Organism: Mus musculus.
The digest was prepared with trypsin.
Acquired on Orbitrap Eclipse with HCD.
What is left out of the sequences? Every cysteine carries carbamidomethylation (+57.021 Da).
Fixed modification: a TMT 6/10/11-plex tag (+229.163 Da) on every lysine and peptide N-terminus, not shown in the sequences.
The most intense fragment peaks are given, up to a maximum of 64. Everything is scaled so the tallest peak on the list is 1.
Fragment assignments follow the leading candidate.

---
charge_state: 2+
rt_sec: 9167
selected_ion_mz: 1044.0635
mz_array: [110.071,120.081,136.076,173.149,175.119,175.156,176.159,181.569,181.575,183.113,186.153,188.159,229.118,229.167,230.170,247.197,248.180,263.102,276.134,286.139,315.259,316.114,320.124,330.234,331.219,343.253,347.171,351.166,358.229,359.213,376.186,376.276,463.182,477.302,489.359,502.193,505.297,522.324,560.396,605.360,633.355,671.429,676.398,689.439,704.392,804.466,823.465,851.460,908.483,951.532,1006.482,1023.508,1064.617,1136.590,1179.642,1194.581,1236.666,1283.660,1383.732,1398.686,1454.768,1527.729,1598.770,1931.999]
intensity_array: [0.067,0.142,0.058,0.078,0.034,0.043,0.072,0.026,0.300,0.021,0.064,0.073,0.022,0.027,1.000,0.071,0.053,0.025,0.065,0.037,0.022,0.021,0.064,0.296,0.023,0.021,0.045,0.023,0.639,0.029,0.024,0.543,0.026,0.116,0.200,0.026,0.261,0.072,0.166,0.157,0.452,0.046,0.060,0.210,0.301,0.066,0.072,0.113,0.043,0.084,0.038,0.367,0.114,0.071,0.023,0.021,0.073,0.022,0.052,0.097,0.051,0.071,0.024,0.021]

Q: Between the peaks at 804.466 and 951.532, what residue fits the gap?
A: Gap of 147.066 observed, consistent with residue mass 147.068 for phenylalanine (F).

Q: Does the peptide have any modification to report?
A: The answer is no.

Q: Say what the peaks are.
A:
- 376.276: y1 +K
- 489.359: y2 +I
- 560.396: y3 +A
- 689.439: y4 +E
- 804.466: y5 +D
- 951.532: y6 +F
- 1064.617: y7 +L
- 1179.642: y8 +D
- 1236.666: y9 +G
- 1383.732: y10 +F
- 1454.768: y11 +A
- 358.229: b1 +Q
- 505.297: b2 +F
- 633.355: b3 +Q
- 704.392: b4 +A
- 851.460: b5 +F
- 908.483: b6 +G
- 1023.508: b7 +D
- 1136.590: b8 +L
- 1283.660: b9 +F
- 1398.686: b10 +D
- 1527.729: b11 +E
- 1598.770: b12 +A
- 671.429: y4-H2O
- 1006.482: b7-NH3
- 330.234: a1
- 477.302: a2
- 605.360: a3
- 676.398: a4
- 823.465: a5
- 229.118: DL internal
- 263.102: FD internal
- 276.134: FQ internal
- 286.139: GDL internal
- 316.114: DEA internal
- 320.124: FGD internal
- 347.171: FQA internal
- 376.186: DLF internal
- 463.182: FDEA internal
- 120.081: imm(F)
- 230.170: tag ion

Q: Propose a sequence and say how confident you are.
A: QFQAFGDLFDEAIK (almost certain, 99%)

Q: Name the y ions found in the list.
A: y1, y2, y3, y4, y5, y6, y7, y8, y9, y10 and y11.

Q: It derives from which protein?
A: Trafficking protein particle complex subunit 11 (Trappc11, B2RXC1), residues 322 to 335.

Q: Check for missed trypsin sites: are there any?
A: No missed cleavages.